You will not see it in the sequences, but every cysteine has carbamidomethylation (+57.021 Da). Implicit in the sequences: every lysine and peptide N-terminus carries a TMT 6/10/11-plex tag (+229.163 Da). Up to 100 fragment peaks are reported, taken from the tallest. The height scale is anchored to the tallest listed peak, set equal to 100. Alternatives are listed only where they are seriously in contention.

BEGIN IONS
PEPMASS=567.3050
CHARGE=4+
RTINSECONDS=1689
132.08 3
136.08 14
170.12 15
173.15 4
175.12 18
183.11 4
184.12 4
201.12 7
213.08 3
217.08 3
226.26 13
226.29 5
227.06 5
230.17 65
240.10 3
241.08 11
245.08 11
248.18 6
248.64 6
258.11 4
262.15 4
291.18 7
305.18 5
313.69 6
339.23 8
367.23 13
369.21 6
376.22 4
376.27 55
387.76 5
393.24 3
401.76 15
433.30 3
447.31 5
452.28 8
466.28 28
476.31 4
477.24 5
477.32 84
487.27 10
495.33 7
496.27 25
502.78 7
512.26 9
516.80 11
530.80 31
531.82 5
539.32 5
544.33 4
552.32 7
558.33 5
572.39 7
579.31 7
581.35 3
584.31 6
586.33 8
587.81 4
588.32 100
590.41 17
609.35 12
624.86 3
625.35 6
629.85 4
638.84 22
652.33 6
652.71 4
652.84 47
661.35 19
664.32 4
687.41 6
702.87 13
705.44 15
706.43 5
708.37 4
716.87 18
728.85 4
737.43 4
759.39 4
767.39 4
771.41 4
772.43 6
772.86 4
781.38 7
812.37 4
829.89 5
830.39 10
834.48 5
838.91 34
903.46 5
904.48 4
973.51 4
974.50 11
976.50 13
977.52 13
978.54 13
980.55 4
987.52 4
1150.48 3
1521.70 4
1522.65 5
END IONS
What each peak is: 376.27 = y1 +K, 477.32 = y2 +T, 590.41 = y3 +L, 705.44 = y4 +D, 834.48 = y5 +E, 401.76 = b3^2 +SQK, 466.28 = b4^2 +E, 530.80 = b5^2 +E, 588.32 = b6^2 +D, 652.84 = b7^2 +E, 716.87 = b8^2 +Q, 838.91 = b10^2 +ED, 687.41 = y4-H2O, 579.31 = b6-H2O^2, 829.89 = b10-H2O^2, 830.39 = b10-NH3^2, 217.08 = internal-ED-CO, 227.06 = internal-ED-H2O, 240.10 = internal-EQ-H2O, 245.08 = internal-ED, 258.11 = internal-EQ, 230.17 = tag ion
Peptide: SQKEEDEQEDLTK [confident, 99%]
Formula: C87[13C]12H163N20[15N]3O36; Mass error: -1.6 ppm; Matched intensity: 51%; Bonds covered: 10 of 12; Protein's organism: Homo sapiens; Measured neutral mass: 2265.191 Da

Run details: The origin of the sample is Homo sapiens. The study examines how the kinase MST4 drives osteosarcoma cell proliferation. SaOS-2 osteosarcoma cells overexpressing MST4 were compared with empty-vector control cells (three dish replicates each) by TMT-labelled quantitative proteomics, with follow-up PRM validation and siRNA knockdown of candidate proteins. The enzyme used for digestion was trypsin. Acquisition: HCD on Orbitrap Fusion.